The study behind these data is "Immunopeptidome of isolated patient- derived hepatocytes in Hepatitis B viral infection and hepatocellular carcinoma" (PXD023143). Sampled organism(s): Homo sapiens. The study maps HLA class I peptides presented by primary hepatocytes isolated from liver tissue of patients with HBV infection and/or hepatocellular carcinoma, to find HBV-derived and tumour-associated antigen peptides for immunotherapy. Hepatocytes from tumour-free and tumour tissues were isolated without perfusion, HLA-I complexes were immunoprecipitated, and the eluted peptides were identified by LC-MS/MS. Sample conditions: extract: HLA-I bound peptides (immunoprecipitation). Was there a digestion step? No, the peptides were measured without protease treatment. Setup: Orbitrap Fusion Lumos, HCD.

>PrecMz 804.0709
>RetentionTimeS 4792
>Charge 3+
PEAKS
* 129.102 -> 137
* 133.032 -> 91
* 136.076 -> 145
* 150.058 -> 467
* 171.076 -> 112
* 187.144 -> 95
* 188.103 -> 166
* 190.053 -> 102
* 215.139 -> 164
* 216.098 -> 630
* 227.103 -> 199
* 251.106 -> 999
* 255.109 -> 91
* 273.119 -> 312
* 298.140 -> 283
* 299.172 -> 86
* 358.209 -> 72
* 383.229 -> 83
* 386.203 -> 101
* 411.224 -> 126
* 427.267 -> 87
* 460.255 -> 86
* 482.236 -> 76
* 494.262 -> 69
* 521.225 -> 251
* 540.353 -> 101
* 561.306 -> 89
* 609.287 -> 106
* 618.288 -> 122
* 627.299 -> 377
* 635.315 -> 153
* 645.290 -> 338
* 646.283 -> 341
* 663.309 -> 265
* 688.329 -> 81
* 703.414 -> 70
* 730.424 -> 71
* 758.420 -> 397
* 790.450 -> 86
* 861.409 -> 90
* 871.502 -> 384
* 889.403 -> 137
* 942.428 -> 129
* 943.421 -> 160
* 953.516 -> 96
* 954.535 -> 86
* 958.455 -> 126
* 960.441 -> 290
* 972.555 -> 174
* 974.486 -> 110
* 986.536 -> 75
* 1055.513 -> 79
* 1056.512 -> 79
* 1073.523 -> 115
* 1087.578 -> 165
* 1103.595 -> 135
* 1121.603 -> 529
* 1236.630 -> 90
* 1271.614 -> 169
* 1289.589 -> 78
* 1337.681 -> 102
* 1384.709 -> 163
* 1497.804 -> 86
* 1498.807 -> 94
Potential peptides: {"NTGLGGYPEAITDPAYKGQILTM": 0.99}
Modifications: none | Molecular formula: C107H168N26O35S | Share of listed intensity explained: 68% | Source protein: Carbamoyl-phosphate synthase [ammonia], mitochondrial (CPS1, P31327) | Protein's organism: Homo sapiens | Residues the ladder does not order: N1-T2, G5-Y7, P8-E9, P14-A15, K17-L21
Annotated peaks:
136.076 → imm. Y
150.058 → y1
187.144 → int. IT-28
188.103 → a2
215.139 → int. IT
216.098 → b2
227.103 → int. PE
251.106 → y2
255.109 → b3-18
273.119 → b3
298.140 → int. PEA
299.172 → int. GQI
358.209 → a4
386.203 → b4
411.224 → int. PEAI
427.267 → int. KGQI
460.255 → int. PAYK
482.236 → b6-18
561.306 → y10^2
627.299 → int. PEAITD
635.315 → a7
646.283 → b7-17
663.309 → b7
790.450 → y7
861.409 → a9
889.403 → b9
942.428 → b10-18
943.421 → b10-17
953.516 → y8
958.455 → b19-18^2
960.441 → b10
1055.513 → b11-18
1056.512 → b11-18 M+1
1073.523 → b11
1103.595 → y10-18
1121.603 → y10
1236.630 → y11
1289.589 → b13
1337.681 → y12